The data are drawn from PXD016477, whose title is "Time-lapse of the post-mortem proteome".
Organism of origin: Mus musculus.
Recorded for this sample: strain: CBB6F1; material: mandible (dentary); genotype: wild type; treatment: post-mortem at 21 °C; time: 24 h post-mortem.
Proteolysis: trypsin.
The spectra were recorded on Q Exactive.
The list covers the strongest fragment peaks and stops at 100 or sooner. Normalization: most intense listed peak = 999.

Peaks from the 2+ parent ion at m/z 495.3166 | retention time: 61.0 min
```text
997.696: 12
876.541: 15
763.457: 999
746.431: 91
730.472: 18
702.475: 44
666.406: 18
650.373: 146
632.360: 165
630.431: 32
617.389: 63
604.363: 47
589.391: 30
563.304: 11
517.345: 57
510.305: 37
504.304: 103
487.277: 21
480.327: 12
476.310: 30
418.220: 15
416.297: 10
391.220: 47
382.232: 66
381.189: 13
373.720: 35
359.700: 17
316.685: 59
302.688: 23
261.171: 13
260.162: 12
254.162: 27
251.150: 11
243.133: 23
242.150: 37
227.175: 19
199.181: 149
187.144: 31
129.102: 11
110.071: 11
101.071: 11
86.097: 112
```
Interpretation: IIPRHLQL
Est. probability: 0.80
Other contenders: LLPRHLQI, probability 0.15
Neutral mass: 988.619 Da
Peak labels, assuming the first:
  86.097 immonium L/I
  101.071 immonium Q
  110.071 immonium H
  199.181 a2
  227.175 b2
  242.150 y2-H2O
  243.133 y2-NH3
  251.150 internal-HL
  254.162 internal-PR
  260.162 y2
  373.720 y6-NH3^2+
  382.232 y6^2+
  391.220 internal-PRH
  480.327 b4
  504.304 internal-IPRH
  510.305 y4
  589.391 a5
  617.389 b5
  632.360 internal-PRHLQ
  666.406 y5
  702.475 a6
  730.472 b6
  746.431 y6-NH3
  763.457 y6
  876.541 y7